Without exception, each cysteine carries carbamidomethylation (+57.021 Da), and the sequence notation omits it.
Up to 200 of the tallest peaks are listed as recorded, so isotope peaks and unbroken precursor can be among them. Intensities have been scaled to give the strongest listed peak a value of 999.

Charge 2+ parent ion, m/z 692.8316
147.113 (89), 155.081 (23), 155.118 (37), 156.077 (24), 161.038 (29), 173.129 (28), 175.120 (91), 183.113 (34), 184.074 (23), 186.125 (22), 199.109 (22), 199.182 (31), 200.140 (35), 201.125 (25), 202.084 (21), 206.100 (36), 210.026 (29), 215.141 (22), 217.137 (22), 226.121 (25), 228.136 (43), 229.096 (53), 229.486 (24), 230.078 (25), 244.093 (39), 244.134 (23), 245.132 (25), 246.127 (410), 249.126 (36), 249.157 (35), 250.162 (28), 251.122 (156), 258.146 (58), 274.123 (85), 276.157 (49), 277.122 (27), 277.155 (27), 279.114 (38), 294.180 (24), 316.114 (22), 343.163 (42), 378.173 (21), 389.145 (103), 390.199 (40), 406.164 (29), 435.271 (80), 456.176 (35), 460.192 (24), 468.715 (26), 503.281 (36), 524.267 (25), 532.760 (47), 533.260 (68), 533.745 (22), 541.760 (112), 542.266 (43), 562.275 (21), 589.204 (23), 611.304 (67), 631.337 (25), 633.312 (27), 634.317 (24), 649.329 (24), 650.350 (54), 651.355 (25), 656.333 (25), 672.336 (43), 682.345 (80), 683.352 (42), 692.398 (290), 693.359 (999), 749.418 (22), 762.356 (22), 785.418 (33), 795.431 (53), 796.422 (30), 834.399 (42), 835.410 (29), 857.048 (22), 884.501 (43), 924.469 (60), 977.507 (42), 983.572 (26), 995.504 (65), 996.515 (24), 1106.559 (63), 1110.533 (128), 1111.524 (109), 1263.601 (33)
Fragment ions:
147.113,y1
251.122,a2
258.146,y2-H2O
276.157,y2
279.114,b2
390.199,y3
503.281,y4
650.350,y5
651.355,y5 13C
749.418,y6
977.507,y8
1106.559,y9
Candidate sequences:
1. MFENNVFLNEK, 0.99
PTMs: none | Elemental formula: C62H93N15O19S | Calculated mass: 1383.6493 Da | Explained intensity: 13% | Bonds covered: 8 of 10 | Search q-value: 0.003 | Peptide ends: one end was not made by the enzyme | Order taken from the database: M1-F2

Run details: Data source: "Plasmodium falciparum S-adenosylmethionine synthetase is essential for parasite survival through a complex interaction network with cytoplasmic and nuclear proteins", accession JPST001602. Sample conditions: organism: Plasmodium falciparum; strain: NF54; extract: streptavidin pull-down of biotinylated proteins; method: nanoLC-MS/MS Orbitrap Exploris 480 DDA positive mode. The digesting enzyme was trypsin. Fragmentation method: HCD.